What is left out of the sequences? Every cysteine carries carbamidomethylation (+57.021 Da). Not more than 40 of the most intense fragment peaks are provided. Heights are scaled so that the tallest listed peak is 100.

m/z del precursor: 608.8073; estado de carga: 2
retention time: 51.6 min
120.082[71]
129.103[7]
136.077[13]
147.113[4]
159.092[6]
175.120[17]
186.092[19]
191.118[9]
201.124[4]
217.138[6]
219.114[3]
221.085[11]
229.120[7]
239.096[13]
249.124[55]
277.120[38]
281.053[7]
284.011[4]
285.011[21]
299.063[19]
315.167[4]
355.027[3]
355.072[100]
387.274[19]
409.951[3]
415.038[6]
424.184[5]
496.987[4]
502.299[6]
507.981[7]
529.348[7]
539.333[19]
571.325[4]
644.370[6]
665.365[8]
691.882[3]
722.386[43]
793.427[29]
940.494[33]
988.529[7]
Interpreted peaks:
175.12  y1 +R
387.27  y3 +VL
502.30  y4 +D
665.37  y5 +Y
722.39  y6 +G
793.43  y7 +A
940.49  y8 +F
277.12  b2 +FE
424.18  b3 +F
249.12  a2
191.12  int(FA-CO)
219.11  int(FA)
120.08  F immonium
136.08  Y immonium
Possible identities:
- FEFAGYDVLR: secure, 99%
Elemental formula: C58H81N13O16; Calculated monoisotopic mass: 1215.5924 Da; Intensity explained: 54%; Protein's organism: Homo sapiens; Measured neutral mass: 1215.600 Da; Order taken from the database: F1-E2, V8-L9

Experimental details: Sampled organism(s): Homo sapiens. Fragmentation = HCD.